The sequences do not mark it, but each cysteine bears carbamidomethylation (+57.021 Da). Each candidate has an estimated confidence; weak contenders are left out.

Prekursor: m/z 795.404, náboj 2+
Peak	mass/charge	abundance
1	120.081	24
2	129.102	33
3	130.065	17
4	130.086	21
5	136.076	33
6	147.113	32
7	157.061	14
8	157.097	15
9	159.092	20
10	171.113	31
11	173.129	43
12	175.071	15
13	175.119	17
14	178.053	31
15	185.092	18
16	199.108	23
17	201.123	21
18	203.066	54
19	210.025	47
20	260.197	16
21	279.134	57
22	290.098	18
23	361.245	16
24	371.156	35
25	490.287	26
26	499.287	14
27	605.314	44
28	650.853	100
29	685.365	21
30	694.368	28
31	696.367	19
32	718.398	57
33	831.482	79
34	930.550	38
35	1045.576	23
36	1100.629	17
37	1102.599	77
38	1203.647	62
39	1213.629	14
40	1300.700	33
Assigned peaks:
ion	m/z
y1-H2O+	129.102
y1-NH3+	130.086
y1+	147.113
internal SP-CO	157.097
internal PT-CO	171.113
a2+	175.071
internal SP	185.092
internal PT	199.108
b2+	203.066
y2+	260.197
b3+	290.098
y3+	361.245
internal PTGD	371.156
y4+	490.287
y5+	605.314
y12++	650.853
y13-H2O++	685.365
y13++	694.368
y6+	718.398
y7+	831.482
y8+	930.550
y9+	1045.576
y10+	1102.599
y11+	1203.647
y12+	1300.700
Peptide call: SDSPTGDVLLDETLK [0.99]
Modified residues: none | Formula: C67H112N16O28 | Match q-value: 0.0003 | Source protein: Golgi phosphoprotein 3-like (GOLPH3L, Q9H4A5) | Position in protein: 110-124 | Taxon: Homo sapiens | Measured neutral mass: 1588.793 Da | Order taken from the database: S1-D2

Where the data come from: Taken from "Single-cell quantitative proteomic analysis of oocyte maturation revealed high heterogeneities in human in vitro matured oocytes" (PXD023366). The sample derives from Homo sapiens. Experimental condition: material: oocyte (single cell); time: metaphase II; treatment: in vivo maturation. The proteins underwent trypsin digestion. Spectra were acquired by HCD fragmentation; the instrument was Q Exactive HF.